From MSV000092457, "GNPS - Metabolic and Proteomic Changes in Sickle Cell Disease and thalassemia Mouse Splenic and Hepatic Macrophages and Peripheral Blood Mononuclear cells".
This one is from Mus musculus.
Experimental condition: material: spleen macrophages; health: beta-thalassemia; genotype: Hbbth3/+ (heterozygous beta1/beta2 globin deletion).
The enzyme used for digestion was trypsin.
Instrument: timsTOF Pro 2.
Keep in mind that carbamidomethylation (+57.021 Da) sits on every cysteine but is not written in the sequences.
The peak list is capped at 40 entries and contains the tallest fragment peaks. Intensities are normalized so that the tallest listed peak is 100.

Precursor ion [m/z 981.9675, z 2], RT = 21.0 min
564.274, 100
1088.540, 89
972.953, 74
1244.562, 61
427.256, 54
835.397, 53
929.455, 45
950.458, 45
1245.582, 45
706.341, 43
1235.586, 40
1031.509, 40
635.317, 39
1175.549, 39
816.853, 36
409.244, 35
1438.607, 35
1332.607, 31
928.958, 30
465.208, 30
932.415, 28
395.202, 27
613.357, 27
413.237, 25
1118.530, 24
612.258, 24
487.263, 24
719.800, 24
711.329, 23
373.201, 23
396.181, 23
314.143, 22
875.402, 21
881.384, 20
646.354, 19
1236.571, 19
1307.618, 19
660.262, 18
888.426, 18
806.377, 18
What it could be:
1) QANVSEVM[Oxidation]GPVEAAPEYR (fairly confident, 90%)
Modified residues: oxidation on M8 | Elemental formula: C83H131N23O30S | Precursor error: +2.6 ppm | Share of listed intensity explained: 46% | Bond coverage: 8 of 17 | Protein: U4/U6 small nuclear ribonucleoprotein Prp31 (Prpf31, Q8CCF0) | Residues: 74-91 | Neutral mass: 1961.920 Da | Residues the ladder does not order: Q1-N3, V4-V7, P10-V11, P15-R18
Peak labels:
564.274 y4
1088.540 y10
972.953 precursor-H2O 2+
835.397 y7
706.341 y6
1235.586 y11
1031.509 y9
635.317 y5
932.415 b9
395.202 b4-H2O
612.258 b6-NH3
711.329 b7-NH3
396.181 b4-NH3
314.143 b3
875.402 b8